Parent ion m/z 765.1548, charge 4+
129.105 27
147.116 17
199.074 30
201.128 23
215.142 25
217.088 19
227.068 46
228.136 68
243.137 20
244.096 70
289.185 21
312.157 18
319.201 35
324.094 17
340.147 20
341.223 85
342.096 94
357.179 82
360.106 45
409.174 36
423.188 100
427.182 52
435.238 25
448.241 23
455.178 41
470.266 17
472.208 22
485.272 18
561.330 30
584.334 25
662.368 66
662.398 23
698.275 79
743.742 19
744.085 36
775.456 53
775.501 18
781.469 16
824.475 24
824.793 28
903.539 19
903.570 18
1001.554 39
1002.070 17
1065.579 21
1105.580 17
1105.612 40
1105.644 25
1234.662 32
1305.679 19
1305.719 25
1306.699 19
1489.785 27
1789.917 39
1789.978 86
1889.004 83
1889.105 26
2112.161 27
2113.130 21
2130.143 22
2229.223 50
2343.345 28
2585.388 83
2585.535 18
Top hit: EDDLNEIVQLVGKDALAESDKITLETAK - near certain
PTMs: none
Calculated mass: 3056.5765 Da
Mass error: +4.4 ppm
Observed mass: 3056.590 Da
Order not fixed by the main ion series: E1-D3, G12-D14, A15-L16, S19-D20, T26-A27
Peak annotations: 129.105 is y1-H2O, 147.116 is y1, 201.128 is y2-NH3, 215.142 is int IT, 217.088 is a2, 227.068 is b2-H2O, 228.136 is int LN, 243.137 is int EI, 244.096 is int NE, 319.201 is y3, 341.223 is int IVQ, 342.096 is b3-H2O, 357.179 is int LNE, 360.106 is b3, 448.241 is y4, 455.178 is b4-H2O, 470.266 is int LNEI, 472.208 is int DLNE, 561.330 is y5, 662.368 is y6, 698.275 is b6-H2O, 743.742 is y21+++, 744.085 is y21+++ isotope, 775.456 is y7, 781.469 is y22+++, 824.475 is y23+++, 903.539 is y8, 1001.554 is y19++, 1002.070 is y19++ isotope, 1065.579 is y20++, 1105.612 is y10, 1234.662 is y11, 1305.679 is y12, 1306.699 is y12 isotope, 1489.785 is y14, 1789.978 is y17, 1889.004 is y18, 2112.161 is y20-H2O, 2113.130 is y20-NH3, 2130.143 is y20, 2229.223 is y21, 2585.388 is y24

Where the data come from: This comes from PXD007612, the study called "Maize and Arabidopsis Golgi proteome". The study's record names Arabidopsis thaliana and Zea mays. Digestion enzyme: trypsin. Acquired on TripleTOF 5600.